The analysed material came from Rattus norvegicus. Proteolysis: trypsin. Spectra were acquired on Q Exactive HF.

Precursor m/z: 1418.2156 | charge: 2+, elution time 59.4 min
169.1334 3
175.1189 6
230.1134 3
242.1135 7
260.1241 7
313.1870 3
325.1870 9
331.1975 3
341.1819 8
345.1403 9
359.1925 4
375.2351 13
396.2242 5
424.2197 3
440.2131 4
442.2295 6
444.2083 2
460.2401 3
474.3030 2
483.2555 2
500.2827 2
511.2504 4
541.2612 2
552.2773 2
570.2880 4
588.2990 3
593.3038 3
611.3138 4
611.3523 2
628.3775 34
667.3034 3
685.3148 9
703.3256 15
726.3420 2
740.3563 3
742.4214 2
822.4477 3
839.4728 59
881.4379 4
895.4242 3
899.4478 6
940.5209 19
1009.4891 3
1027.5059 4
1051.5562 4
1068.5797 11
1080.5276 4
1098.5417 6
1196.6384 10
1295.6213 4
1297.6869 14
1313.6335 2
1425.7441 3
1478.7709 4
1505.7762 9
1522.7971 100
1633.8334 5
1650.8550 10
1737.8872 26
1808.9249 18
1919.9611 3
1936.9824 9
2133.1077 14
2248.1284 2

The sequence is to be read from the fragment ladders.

The neutral mass of the precursor (m/z 1418.2156, 2+) is 2834.417 Da.

Stepping through the y ions from the C-terminus, beginning from water plus a proton (19.018):
y1 175.1189: +156.1011 = R
y3 375.2351: +200.1162 = tentatively L/I + S, or T + V, order unknown
y4 474.3030: +99.0679 = V
y6 628.3775: +154.0745 = tentatively G + P, order unknown
y7 742.4214: +114.0439 = N
y8 839.4728: +97.0514 = P
y9 940.5209: +101.0481 = T
y10 1068.5797: +128.0588 = Q
y11 1196.6384: +128.0587 = Q
y12 1297.6869: +101.0485 = T
y13 1425.7441: +128.0572 = Q
y14 1522.7971: +97.0530 = P
y15 1650.8550: +128.0579 = Q
y16 1737.8872: +87.0322 = S
y17 1808.9249: +71.0377 = A
y18 1936.9824: +128.0575 = Q
y20 2133.1077: +196.1253 = tentatively P + V, order unknown
y21 2248.1284: +115.0207 = D
The whole peptide (MH+) lies 587.30 above the last y ion, matching an unread stretch

b ladder, starting at 1.007 for a proton, read from the N-terminus:
b? 260.1241: +259.1168 = tentatively C(+57.02) + V, or M + Q, order unknown
b? 359.1925: +99.0684 = V
b? 460.2401: +101.0476 = T
b? 588.2990: +128.0589 = Q
b? 703.3256: +115.0266 = D
b? 899.4478: +196.1222 = tentatively P + V, order unknown
b? 1027.5059: +128.0581 = Q
b? 1098.5417: +71.0358 = A
b? 1313.6335: +215.0918 = tentatively N + T, or Q + S, order unknown

The steps fix <259.1168>VTQD<196.1222>QASQPQTQQTPN<154.0745>V<200.1162>R, where a mass stands for residues that they leave open.

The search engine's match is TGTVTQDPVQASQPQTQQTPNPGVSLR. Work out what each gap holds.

TGT accounts for the 259.1168 gap (calc. 259.117).
PV accounts for the 196.1222 gap (calc. 196.121).
PG accounts for the 154.0745 gap (calc. 154.074).
SL accounts for the 200.1162 gap (calc. 200.116).
The peptide's calculated mass is 2834.416 Da.

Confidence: confident
Labelled peaks:
* 175.1189 = y1
* 230.1134 = int(TQ)
* 242.1135 = b3-H2O
* 260.1241 = b3
* 325.1870 = int(PVQ)
* 331.1975 = a4
* 341.1819 = b4-H2O
* 345.1403 = int(TQD)
* 359.1925 = b4
* 375.2351 = y3
* 396.2242 = int(PVQA)
* 440.2131 = int(QDPV)
* 442.2295 = b5-H2O
* 444.2083 = int(VTQD)
* 460.2401 = b5
* 474.3030 = y4
* 483.2555 = int(PVQAS)
* 552.2773 = int(PNPGVS)
* 570.2880 = b6-H2O
* 588.2990 = b6
* 611.3138 = int(PVQASQ)
* 611.3523 = y6-NH3
* 628.3775 = y6
* 685.3148 = b7-H2O
* 703.3256 = b7
* 742.4214 = y7
* 822.4477 = y8-NH3
* 839.4728 = y8
* 881.4379 = b9-H2O
* 899.4478 = b9
* 940.5209 = y9
* 1009.4891 = b10-H2O
* 1027.5059 = b10
* 1051.5562 = y10-NH3
* 1068.5797 = y10
* 1080.5276 = b11-H2O
* 1098.5417 = b11
* 1196.6384 = y11
* 1295.6213 = b13-H2O
* 1297.6869 = y12
* 1313.6335 = b13
* 1425.7441 = y13
* 1505.7762 = y14-NH3
* 1522.7971 = y14
* 1633.8334 = y15-NH3
* 1650.8550 = y15
* 1737.8872 = y16
* 1808.9249 = y17
* 1919.9611 = y18-NH3
* 1936.9824 = y18
* 2133.1077 = y20
* 2248.1284 = y21